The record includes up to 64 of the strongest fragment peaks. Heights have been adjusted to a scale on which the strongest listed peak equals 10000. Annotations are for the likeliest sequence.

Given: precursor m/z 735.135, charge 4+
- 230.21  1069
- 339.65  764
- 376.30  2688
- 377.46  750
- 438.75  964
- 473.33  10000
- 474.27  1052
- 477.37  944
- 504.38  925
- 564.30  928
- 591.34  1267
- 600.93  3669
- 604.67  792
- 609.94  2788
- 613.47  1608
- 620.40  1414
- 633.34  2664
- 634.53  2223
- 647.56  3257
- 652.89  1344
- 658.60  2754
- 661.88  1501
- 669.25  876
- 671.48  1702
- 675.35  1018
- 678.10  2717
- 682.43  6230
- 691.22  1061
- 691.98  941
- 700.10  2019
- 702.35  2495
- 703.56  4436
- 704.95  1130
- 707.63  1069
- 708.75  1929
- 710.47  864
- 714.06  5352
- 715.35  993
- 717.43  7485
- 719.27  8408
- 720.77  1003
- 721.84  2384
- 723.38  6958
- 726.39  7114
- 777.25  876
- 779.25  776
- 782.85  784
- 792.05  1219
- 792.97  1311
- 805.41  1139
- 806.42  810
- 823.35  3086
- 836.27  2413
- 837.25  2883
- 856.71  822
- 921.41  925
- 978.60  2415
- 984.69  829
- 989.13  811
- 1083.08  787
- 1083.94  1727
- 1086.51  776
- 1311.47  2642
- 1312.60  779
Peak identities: 376.30 [y1] | 504.38 [y2] | 591.34 [y3] | 779.25 [y5] | 661.88 [y8++] | 921.41 [y12++] | 1086.51 [y15++] | 613.47 [b9++] | 678.10 [b10++] | 658.60 [b13+++] | 675.35 [y4-NH3] | 377.46 [y1 13C]
Candidate: [+229.1629]-INHTASENEEFNK[+229.1629]GESTSQK[+229.1629]
Conf.: 99%
Modifications: a TMT 6/10/11-plex tag on the N-terminus, a TMT 6/10/11-plex tag on K13 and a TMT 6/10/11-plex tag on K20
Formula: C116[13C]12H204N31[15N]3O44
Explained intensity: 13%
Bond coverage: 10 of 19
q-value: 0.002
Taxon: Homo sapiens

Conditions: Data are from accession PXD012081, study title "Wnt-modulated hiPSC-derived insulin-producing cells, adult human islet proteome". The sample was prepared from Homo sapiens. Sample conditions: run type: fraction series; material: hiPSC-derived pancreatic endocrine cells and adult pancreatic islets (mixed in TMT pool); extract: basic pH reversed-phase peptide fraction. Peptides were produced with trypsin as the protease. Data were collected with CID fragmentation on Orbitrap Fusion. Expect fragment mass errors of up to 0.5 m/z.